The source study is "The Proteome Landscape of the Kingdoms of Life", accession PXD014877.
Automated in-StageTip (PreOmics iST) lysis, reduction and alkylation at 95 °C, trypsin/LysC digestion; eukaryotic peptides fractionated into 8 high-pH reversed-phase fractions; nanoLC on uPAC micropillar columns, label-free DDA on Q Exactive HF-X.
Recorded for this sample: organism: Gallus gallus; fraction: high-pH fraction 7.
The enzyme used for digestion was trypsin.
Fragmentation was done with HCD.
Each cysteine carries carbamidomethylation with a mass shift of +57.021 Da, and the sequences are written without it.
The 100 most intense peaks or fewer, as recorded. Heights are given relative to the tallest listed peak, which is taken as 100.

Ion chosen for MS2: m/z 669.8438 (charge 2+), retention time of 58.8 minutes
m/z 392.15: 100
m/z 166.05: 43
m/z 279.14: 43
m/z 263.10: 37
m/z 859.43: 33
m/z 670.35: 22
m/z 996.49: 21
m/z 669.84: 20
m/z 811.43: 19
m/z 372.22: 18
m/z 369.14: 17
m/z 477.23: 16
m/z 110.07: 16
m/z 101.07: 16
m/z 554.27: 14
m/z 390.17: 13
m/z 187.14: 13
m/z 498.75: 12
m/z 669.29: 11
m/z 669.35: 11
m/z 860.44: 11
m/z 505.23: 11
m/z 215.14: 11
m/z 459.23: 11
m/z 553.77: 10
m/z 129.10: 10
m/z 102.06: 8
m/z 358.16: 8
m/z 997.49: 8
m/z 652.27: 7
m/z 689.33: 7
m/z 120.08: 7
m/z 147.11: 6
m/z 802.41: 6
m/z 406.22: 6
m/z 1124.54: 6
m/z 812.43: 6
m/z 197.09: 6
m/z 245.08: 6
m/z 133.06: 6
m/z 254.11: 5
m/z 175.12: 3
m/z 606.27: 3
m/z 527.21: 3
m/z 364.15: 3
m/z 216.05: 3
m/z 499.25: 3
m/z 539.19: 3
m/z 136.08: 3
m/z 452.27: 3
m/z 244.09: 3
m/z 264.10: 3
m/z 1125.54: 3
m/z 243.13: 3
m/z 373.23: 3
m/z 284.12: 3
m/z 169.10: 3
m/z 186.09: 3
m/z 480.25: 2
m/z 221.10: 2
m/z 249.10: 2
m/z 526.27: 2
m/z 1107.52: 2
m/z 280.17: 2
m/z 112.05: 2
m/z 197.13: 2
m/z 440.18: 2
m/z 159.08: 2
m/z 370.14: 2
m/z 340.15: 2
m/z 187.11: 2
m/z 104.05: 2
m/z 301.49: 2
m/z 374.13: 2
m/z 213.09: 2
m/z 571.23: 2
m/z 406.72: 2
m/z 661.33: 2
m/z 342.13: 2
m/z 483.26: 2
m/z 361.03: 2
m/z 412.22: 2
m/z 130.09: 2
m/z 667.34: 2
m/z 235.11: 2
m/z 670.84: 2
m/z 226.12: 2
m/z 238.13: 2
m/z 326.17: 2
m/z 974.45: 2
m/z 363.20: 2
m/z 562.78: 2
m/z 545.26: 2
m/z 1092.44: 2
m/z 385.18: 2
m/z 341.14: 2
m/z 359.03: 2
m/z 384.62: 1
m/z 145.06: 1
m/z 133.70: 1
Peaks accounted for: 101.07 [imm. Q] | 110.07 [imm. H] | 136.08 [imm. Y] | 175.12 [y1] | 187.14 [a2] | 197.13 [b2-H2O] | 215.14 [b2] | 326.17 [b3-NH3] | 363.20 [y3] | 480.25 [b4] | 498.75 [y8^2] | 499.25 [y8^2 M+1] | 526.27 [y4] | 553.77 [y9-H2O^2] | 554.27 [y9-NH3^2] | 562.78 [y9^2] | 661.33 [parent-NH3^2] | 669.84 [parent^2] | 670.35 [parent^2 M+1] | 689.33 [y5] | 802.41 [y6] | 859.43 [y7] | 860.44 [y7 M+1] | 996.49 [y8] | 997.49 [y8 M+1] | 1107.52 [y9-NH3] | 1124.54 [y9] | 1125.54 [y9 M+1]
Ranking:
1. TLQHGLYYTSR (0.99)
Modifications: none
Monoisotopic mass: 1337.6728 Da
Backbone bonds with an ion: 8 of 10
Observed mass: 1337.673 Da